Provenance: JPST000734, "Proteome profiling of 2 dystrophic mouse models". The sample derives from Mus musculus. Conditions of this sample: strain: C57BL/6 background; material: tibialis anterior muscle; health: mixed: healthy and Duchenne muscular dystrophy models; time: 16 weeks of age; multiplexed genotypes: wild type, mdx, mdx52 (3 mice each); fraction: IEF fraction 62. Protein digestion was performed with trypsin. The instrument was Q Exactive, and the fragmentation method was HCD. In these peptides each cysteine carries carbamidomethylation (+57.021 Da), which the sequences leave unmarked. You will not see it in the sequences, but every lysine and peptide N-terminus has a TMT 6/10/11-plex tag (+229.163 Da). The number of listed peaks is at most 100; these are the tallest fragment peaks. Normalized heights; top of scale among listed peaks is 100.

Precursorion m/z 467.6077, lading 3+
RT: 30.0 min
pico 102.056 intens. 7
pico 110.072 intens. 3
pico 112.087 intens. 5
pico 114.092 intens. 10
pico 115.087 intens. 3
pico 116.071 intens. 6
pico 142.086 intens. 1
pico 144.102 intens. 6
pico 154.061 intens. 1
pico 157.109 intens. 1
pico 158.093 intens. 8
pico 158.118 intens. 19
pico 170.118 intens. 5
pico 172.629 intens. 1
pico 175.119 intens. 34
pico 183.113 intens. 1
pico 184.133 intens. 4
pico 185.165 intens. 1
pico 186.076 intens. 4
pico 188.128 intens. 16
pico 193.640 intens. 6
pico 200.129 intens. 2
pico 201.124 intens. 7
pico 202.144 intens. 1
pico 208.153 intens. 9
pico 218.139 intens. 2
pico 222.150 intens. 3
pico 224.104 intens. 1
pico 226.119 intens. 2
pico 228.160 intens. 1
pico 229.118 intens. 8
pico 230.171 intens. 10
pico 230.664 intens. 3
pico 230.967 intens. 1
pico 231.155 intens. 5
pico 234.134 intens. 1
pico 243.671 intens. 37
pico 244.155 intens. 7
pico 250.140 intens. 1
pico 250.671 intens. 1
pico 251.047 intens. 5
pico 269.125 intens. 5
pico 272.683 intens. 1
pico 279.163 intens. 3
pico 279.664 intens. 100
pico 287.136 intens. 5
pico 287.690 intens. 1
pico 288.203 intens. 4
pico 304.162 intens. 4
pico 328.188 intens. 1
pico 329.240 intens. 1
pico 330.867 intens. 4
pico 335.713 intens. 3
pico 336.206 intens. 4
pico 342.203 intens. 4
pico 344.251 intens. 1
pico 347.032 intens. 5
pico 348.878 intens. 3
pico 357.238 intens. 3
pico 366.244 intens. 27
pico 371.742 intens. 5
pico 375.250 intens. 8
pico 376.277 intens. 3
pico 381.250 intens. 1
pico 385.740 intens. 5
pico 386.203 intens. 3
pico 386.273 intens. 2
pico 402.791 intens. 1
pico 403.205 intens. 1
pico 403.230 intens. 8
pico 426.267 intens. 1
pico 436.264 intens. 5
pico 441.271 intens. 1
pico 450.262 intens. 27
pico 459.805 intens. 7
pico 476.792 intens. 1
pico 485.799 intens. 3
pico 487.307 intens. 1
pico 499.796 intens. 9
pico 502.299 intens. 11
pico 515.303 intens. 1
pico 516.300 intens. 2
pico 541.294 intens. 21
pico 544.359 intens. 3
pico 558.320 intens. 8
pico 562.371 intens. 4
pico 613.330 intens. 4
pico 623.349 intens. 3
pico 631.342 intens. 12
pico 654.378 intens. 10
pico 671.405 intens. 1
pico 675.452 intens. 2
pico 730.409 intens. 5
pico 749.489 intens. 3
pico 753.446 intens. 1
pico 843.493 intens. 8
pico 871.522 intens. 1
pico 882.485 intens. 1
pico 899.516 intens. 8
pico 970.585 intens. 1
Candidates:
1. RGDIVEVVER | 0.99
Modified residues: only the fixed ones
Monoisotopic mass: 1399.7986 Da
Share of listed intensity explained: 56%
Bond coverage: 9 of 9
Taxon: Mus musculus
Neutral mass: 1399.801 Da
Assignments:
* 102.06 = imm E
* 112.09 = imm R-NH3
* 157.11 = y1-H2O
* 158.09 = y1-NH3
* 175.12 = y1
* 193.64 = b1^2+
* 201.12 = internal DI-CO
* 222.15 = b2^2+
* 229.12 = internal DI
* 230.17 = whole tag
* 279.66 = b3^2+
* 287.14 = y2-NH3
* 304.16 = y2
* 328.19 = internal DIV
* 336.21 = b4^2+
* 342.20 = internal IVE
* 385.74 = b5^2+
* 386.20 = y3-NH3
* 386.27 = b1
* 403.23 = y3
* 426.27 = b2-NH3
* 441.27 = internal IVEV
* 450.26 = b6^2+
* 499.80 = b7^2+
* 502.30 = y4
* 541.29 = b3-NH3
* 558.32 = b3
* 613.33 = y5-H2O
* 631.34 = y5
* 654.38 = b4-NH3
* 671.41 = b4
* 730.41 = y6
* 753.45 = b5-NH3
* 843.49 = y7
* 871.52 = a6
* 882.49 = b6-NH3
* 899.52 = b6